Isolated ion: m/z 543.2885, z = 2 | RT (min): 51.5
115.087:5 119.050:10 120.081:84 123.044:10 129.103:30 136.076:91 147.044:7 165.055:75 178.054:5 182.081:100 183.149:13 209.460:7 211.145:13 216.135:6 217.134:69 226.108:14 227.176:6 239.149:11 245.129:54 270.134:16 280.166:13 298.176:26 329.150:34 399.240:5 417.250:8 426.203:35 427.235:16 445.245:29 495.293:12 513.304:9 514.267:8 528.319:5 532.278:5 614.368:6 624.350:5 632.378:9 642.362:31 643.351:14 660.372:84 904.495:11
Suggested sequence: KSPLSFPFY - confident, 99%
Modifications: none; Elemental formula: C55H76N10O13; Monoisotopic mass: 1084.5593 Da; Share of listed intensity explained: 74%; Bonds covered: 5 of 8; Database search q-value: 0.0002; Residues whose order the peaks leave open: K1-S2, P3-S5
Peak assignments:
120.081 → imm. F
136.076 → imm. Y
182.081 → y1
183.149 → int. PL-CO
211.145 → int. PL
216.135 → b2
217.134 → int. FP-CO
245.129 → int. FP
280.166 → int. SPL-H2O
298.176 → int. SPL
329.150 → y2
426.203 → y3
445.245 → int. PLSF
495.293 → b5-H2O
513.304 → b5
632.378 → a6
642.362 → b6-H2O
643.351 → b6-NH3
660.372 → b6
904.495 → b8

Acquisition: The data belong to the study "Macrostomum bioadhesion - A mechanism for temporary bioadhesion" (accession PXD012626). Species: Macrostomum lignano. Experimental condition: strain: DV1; material: tail tissue; extract: deglycosylated. The protease here was Lys-N. Acquired on Q Exactive with HCD.